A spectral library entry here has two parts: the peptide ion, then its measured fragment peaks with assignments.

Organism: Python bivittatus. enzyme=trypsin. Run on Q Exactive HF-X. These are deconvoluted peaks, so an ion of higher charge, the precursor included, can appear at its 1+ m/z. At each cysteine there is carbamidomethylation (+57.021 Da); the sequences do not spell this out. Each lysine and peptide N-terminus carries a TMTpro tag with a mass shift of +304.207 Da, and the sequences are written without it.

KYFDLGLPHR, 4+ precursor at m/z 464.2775
[110.072, 7] [imm(H)];
[116.071, 2];
[120.081, 20] [imm(F)];
[136.076, 8] [imm(Y)];
[143.118, 3];
[156.077, 1];
[156.593, 1] [y2++];
[157.108, 1] [y1-H2O];
[158.092, 3] [y1-NH3];
[166.061, 4];
[175.119, 34] [y1];
[205.119, 18] [y3++];
[207.124, 2] [internal PH-CO];
[210.057, 3];
[217.109, 2];
[230.170, 3];
[233.180, 2];
[234.135, 1];
[235.119, 12] [internal PH];
[252.146, 6];
[263.102, 4] [internal FD];
[288.203, 1];
[294.167, 2] [y2-H2O];
[295.151, 5] [y2-NH3];
[305.214, 3] [intact tag];
[312.178, 16] [y2];
[322.162, 2];
[323.225, 2];
[349.198, 2];
[386.084, 3];
[388.288, 1];
[391.220, 3] [y3-H2O];
[392.204, 9] [y3-NH3];
[409.231, 74] [y3];
[418.299, 1];
[426.165, 1] [internal YFD];
[450.291, 2];
[451.320, 1];
[522.316, 5] [y4];
[545.850, 2];
[562.311, 1] [y5-NH3];
[579.336, 23] [y5];
[582.396, 1];
[624.386, 2];
[657.889, 1] [b6-H2O++];
[692.420, 4] [y6];
[703.404, 2];
[709.521, 4] [a1];
[737.516, 25] [b1];
[807.447, 3] [y7];
[872.585, 7] [a2];
[900.580, 34] [b2];
[1002.540, 11];
[1007.556, 16];
[1019.654, 5] [a3];
[1047.648, 12] [b3];
[1162.675, 100] [b4];
[1172.644, 6];
[1176.658, 10];
[1275.759, 12] [b5];
[1288.789, 1];
[1304.784, 1] [a6];
[1332.780, 43] [b6];
[1417.871, 1]
Confidence in the match: 99%

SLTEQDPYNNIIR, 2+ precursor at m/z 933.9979
[110.072, 7];
[120.081, 3];
[138.055, 4];
[175.119, 14] [y1];
[209.453, 4];
[230.170, 12];
[232.177, 3];
[233.180, 6];
[271.176, 2] [y2-NH3];
[288.203, 3] [y2];
[305.214, 10] [intact tag];
[323.225, 5];
[375.166, 2] [internal PYN];
[376.287, 2];
[388.288, 2];
[392.246, 11] [b1];
[401.287, 2] [y3];
[404.283, 5];
[418.298, 2];
[451.320, 11];
[477.335, 2] [a2];
[489.210, 3] [internal PYNN];
[505.331, 9] [b2];
[515.329, 2] [y4];
[538.352, 3];
[585.265, 2];
[602.293, 3] [internal PYNNI];
[606.379, 6] [b3];
[612.347, 2] [y5-NH3];
[621.390, 3];
[691.393, 3];
[692.428, 2];
[735.421, 6] [b4];
[738.436, 2];
[763.465, 5];
[821.430, 8];
[863.479, 5] [b5];
[872.463, 2] [y7-NH3];
[873.465, 3];
[877.459, 5];
[889.489, 61] [y7];
[890.492, 92];
[906.514, 2];
[925.493, 3] [precursor-NH3++];
[976.528, 2];
[978.507, 48] [b6];
[988.486, 2];
[1004.515, 3] [y8];
[1105.571, 5];
[1132.574, 5] [y9];
[1261.614, 4] [y10];
[1363.669, 6];
[1467.708, 3];
[1476.751, 5];
[1563.786, 3];
[1638.824, 3];
[1689.837, 5];
[1693.845, 11];
[1706.850, 36];
[1711.867, 60];
[1805.849, 7];
[1850.966, 5];
[1867.990, 100];
[1876.887, 4]
Confidence in the match: 99%

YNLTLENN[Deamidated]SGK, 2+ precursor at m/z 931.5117
[114.092, 3];
[179.170, 2];
[230.170, 19];
[232.177, 3];
[233.180, 7];
[248.194, 2];
[290.184, 2];
[305.214, 16] [intact tag];
[323.225, 3];
[388.289, 5];
[440.283, 10] [a1];
[451.320, 11] [y1];
[468.278, 23] [b1];
[508.341, 18] [y2];
[534.321, 3];
[554.325, 3] [a2];
[582.321, 26] [b2];
[594.370, 2];
[595.374, 73] [y3];
[647.405, 4];
[664.395, 4];
[667.410, 9] [a3];
[695.405, 22] [b3];
[705.354, 2];
[710.400, 25] [y4];
[746.473, 4];
[752.421, 3];
[768.458, 3] [a4];
[778.441, 7] [b4-H2O];
[796.453, 27] [b4];
[807.417, 3] [y5-NH3];
[817.511, 5];
[824.443, 19] [y5];
[881.543, 3] [a5];
[891.526, 6] [b5-H2O];
[909.539, 13] [b5];
[935.477, 3] [y6-H2O];
[953.486, 17] [y6];
[1010.583, 2] [a6];
[1038.579, 22] [b6];
[1066.570, 12] [y7];
[1107.512, 2];
[1112.529, 4];
[1152.620, 15] [b7];
[1167.618, 12] [y8];
[1170.633, 4];
[1250.624, 4] [b8-NH3];
[1267.649, 28] [b8];
[1280.702, 5] [y9];
[1354.682, 4] [b9];
[1376.725, 3] [y10-H2O];
[1394.748, 7] [y10];
[1411.704, 2] [b10];
[1557.809, 3];
[1629.836, 2];
[1632.853, 5];
[1671.849, 2];
[1683.859, 10];
[1688.874, 15];
[1700.877, 23];
[1705.894, 55];
[1816.002, 2];
[1843.992, 24];
[1862.013, 100] [precursor]
Confidence in the match: 99%

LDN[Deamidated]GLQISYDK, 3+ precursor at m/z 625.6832
[110.072, 11];
[120.081, 4];
[136.076, 19] [imm(Y)];
[156.077, 2];
[173.128, 2] [internal IS-CO];
[175.119, 3];
[197.128, 3];
[201.123, 2] [internal IS];
[214.155, 2] [internal LQ-CO];
[223.108, 10] [internal SY-CO];
[230.170, 10];
[232.177, 2];
[233.180, 6];
[242.150, 4] [internal LQ];
[251.103, 3] [internal SY];
[305.214, 13] [intact tag];
[311.171, 3];
[312.156, 2];
[323.225, 7];
[366.129, 1] [internal SYD];
[376.288, 6];
[388.288, 6];
[390.303, 2] [a1];
[404.283, 19];
[418.298, 11] [b1];
[451.320, 41] [y1];
[517.367, 12];
[533.326, 16] [b2];
[551.336, 1];
[564.404, 4];
[566.347, 40] [y2];
[621.426, 16];
[630.451, 11];
[648.352, 16] [b3];
[677.378, 3] [a4];
[687.363, 2] [b4-H2O];
[687.473, 6];
[705.374, 75] [b4];
[729.410, 22] [y3];
[734.509, 9];
[772.452, 3];
[772.562, 1];
[790.464, 9] [a5];
[798.430, 2] [y4-H2O];
[800.557, 6];
[816.442, 29] [y4];
[818.458, 39] [b5];
[835.484, 2];
[847.594, 13];
[918.522, 2] [a6];
[919.525, 3];
[929.526, 3] [y5];
[930.528, 4] [y5 isotope];
[946.516, 16] [b6];
[946.662, 2];
[947.519, 19];
[1018.698, 3];
[1021.705, 2];
[1059.599, 2] [b7];
[1089.731, 31];
[1095.750, 41];
[1128.622, 3] [b8-H2O];
[1250.869, 100];
[1335.813, 2]
Confidence in the match: 99%